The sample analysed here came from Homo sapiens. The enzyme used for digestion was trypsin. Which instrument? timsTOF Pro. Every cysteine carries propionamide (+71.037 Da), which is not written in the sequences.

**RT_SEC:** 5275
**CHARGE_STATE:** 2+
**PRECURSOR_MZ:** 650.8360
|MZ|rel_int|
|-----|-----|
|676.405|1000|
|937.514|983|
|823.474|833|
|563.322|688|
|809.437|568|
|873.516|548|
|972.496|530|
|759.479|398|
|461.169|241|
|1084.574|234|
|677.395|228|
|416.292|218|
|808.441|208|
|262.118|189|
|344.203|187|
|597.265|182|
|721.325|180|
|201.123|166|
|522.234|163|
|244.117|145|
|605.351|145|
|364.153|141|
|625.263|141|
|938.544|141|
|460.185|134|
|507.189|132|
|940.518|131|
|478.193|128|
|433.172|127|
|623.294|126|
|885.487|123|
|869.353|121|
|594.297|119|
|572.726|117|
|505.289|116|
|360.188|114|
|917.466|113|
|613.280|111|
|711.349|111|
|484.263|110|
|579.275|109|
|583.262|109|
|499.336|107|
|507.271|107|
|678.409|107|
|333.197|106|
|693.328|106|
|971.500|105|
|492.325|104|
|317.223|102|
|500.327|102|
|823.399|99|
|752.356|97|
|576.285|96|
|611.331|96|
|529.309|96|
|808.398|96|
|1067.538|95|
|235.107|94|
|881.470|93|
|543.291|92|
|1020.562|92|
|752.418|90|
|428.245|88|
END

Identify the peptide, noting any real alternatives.
TDFNFLM(ox)VLGK
Estimated probability: 99%

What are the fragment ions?
262.12: int FN; 317.22: y3; 364.15: b3; 416.29: y4; 460.19: b4-H2O; 461.17: b4-NH3; 478.19: b4; 563.32: y5; 597.27: a5; 625.26: b5; 676.41: y6; 721.33: b6-NH3; 759.48: y7-CH4SO; 823.47: y7; 873.52: y8-CH4SO; 937.51: y8; 1084.57: y9

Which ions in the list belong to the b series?
b3, b4 and b5.

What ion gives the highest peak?
For m/z 676.405, the assignment is y6: the last 6 residues (LMVLGK), charge 1+.

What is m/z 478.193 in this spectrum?
The peak at m/z 478.193 is the ion b4, which here means the first 4 residues (TDFN), charge 1+.